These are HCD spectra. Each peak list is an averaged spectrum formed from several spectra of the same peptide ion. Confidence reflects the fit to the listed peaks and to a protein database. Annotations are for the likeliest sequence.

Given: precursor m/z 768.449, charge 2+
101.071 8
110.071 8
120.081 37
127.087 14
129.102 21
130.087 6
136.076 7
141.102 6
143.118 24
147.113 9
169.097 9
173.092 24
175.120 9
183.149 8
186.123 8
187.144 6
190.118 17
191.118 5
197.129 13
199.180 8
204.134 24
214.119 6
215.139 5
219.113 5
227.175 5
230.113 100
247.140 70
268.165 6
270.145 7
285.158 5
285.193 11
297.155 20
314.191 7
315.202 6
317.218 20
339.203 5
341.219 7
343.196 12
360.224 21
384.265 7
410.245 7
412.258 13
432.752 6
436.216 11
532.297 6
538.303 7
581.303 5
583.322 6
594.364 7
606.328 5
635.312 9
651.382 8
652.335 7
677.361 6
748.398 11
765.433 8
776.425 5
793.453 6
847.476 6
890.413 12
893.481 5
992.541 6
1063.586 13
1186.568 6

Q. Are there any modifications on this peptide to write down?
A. Yes, modified as follows: carbamylation on K16.

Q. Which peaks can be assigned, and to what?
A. 190.118 -> y1, 247.140 -> y2, 360.224 -> y3, 412.258 -> b5, 583.322 -> b7, 793.453 -> b9, 992.541 -> b11, 1063.586 -> b12, 173.092 -> y1-NH3, 230.113 -> y2-NH3, 343.196 -> y3-NH3, 776.425 -> b9-NH3, 847.476 -> b10-NH3, 143.118 -> a2, 384.265 -> a5, 186.123 -> int(VN-CO), 199.180 -> int(LI-CO), 214.119 -> int(VN), 227.175 -> int(LI), 268.165 -> int(GPI), 285.158 -> int(AVN), 339.203 -> int(GPIA), 341.219 -> int(VAAV), 410.245 -> int(PIAQ), 594.364 -> int(PIAQAL), 101.071 -> imm(Q), 191.118 -> y1 isotope

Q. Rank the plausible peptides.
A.
#1 AVAAVNGPIAQALIGK[+43.0058] (secure, 99%)

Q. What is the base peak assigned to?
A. m/z 230.113 is labelled y2-NH3, which refers to the last 2 residues (GK), charge 1+ after loss of ammonia.

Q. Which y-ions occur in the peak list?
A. y1, y2 and y3.

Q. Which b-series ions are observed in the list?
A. b5, b7, b9, b11 and b12.